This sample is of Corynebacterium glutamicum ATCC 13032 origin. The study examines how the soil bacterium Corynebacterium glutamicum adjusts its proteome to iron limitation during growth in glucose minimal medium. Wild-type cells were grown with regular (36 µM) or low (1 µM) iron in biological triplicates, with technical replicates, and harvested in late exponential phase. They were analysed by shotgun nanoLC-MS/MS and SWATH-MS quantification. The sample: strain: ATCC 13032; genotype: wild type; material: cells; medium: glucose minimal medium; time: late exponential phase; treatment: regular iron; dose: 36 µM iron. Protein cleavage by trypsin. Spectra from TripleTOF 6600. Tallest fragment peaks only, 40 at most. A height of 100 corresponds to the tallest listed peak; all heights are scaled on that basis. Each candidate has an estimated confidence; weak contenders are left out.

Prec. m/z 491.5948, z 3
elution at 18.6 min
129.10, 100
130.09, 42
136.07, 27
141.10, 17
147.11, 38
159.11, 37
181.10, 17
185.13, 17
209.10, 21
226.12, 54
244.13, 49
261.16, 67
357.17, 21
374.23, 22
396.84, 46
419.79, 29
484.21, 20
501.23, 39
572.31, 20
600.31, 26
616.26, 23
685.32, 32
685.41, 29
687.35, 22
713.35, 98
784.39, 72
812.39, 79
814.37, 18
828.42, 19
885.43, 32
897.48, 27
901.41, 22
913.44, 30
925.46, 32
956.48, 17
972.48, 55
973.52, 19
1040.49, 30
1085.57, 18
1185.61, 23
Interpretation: VSTPDDRTQVINK (confidence 0.90)
Error: -0.3 ppm
Explained intensity: 27%
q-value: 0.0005
Taxon: Corynebacterium glutamicum
Marked peaks:
129.10, 100 "?"
130.09, 42 "y1-NH3"
136.07, 27 "?"
141.10, 17 "?"
147.11, 38 "y1"
159.11, 37 "a2"
181.10, 17 "?"
185.13, 17 "?"
209.10, 21 "?"
226.12, 54 "?"
244.13, 49 "y2-NH3"
261.16, 67 "y2"
357.17, 21 "?"
374.23, 22 "y3"
396.84, 46 "?"
419.79, 29 "?"
484.21, 20 "internal PDDR"
501.23, 39 "internal DRTQ"
572.31, 20 "?"
600.31, 26 "?"
616.26, 23 "?"
685.32, 32 "?"
685.41, 29 "?"
687.35, 22 "y12 2+"
713.35, 98 "?"
784.39, 72 "?"
812.39, 79 "?"
814.37, 18 "?"
828.42, 19 "?"
885.43, 32 "?"
897.48, 27 "?"
901.41, 22 "?"
913.44, 30 "?"
925.46, 32 "?"
956.48, 17 "?"
972.48, 55 "?"
973.52, 19 "y8"
1040.49, 30 "?"
1085.57, 18 "?"
1185.61, 23 "y10"